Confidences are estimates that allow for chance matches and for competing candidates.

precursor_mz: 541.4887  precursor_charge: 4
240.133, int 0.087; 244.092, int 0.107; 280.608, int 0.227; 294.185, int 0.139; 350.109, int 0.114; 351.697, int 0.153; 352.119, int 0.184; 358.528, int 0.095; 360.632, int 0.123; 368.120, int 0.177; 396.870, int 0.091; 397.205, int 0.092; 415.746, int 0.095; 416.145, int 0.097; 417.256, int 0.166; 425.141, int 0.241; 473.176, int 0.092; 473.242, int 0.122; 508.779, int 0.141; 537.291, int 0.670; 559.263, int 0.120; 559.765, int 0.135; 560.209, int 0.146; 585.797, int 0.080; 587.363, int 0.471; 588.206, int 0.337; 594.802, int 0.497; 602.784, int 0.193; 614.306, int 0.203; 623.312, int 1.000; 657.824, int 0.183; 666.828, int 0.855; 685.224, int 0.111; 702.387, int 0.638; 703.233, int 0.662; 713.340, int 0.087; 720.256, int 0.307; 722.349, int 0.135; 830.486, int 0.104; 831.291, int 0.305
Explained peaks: 417.256 -> y3 +NRK; 587.363 -> y5 +GI; 294.185 -> y5++; 702.387 -> y6 +D; 351.697 -> y6++; 830.486 -> y7 +K; 415.746 -> y7++; 508.779 -> y9++ +GE; 537.291 -> y10++ +G; 358.528 -> y10+++; 594.802 -> y11++ +D; 396.870 -> y11+++; 623.312 -> y12++ +G; 666.828 -> y13++ +S; 368.120 -> b3 +DDH; 425.141 -> b4 +G; 588.206 -> b5 +Y; 703.233 -> b6 +D; 352.119 -> b6++; 831.291 -> b7 +Q; 416.145 -> b7++; 585.797 -> y11-H2O++; 614.306 -> y12-H2O++; 657.824 -> y13-H2O++; 722.349 -> y14-NH3++; 350.109 -> b3-H2O; 685.224 -> b6-H2O; 560.209 -> a5; 244.092 -> internal DQ; 473.176 -> internal DHGY; 397.205 -> y11+++ isotope
Proposed peptide: DDHGYDQSGDGGEKDGINRK
Match confidence: 0.99
Modifications: none
Intensity explained: 86%
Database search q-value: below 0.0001
Source protein: TonB-dependent receptor (Pden_1368, A1B1S5)
Location: 196-215
Species: Paracoccus denitrificans
Measured neutral mass: 2161.926 Da
Order taken from the database: D1-H3, G12-E13, G16-I17, N18-K20

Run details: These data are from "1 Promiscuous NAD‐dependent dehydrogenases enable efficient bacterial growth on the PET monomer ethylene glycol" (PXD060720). This one is from Paracoccus denitrificans SD1. Recorded for this sample: material: cells. The digesting enzyme was trypsin. Tandem mass spectra were obtained on Orbitrap Exploris 480 by means of HCD fragmentation.